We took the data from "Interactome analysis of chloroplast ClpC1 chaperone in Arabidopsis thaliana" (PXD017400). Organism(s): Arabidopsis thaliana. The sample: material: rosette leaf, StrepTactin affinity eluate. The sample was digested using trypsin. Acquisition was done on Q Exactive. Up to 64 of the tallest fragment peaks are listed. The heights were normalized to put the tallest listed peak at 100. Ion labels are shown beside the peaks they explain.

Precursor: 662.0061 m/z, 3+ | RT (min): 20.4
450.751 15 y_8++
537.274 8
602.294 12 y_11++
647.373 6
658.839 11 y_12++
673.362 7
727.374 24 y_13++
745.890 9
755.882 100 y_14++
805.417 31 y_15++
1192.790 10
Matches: {"SSSLVGHITSDAGALPC(cam)RR": 0.90}
Precursor error: +0.4 ppm
Matched intensity: 83%
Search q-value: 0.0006
Species: Arabidopsis thaliana
Precursor neutral mass: 1982.996 Da
Stretches of unproven order: S1-L4, T9-D11, A12-R19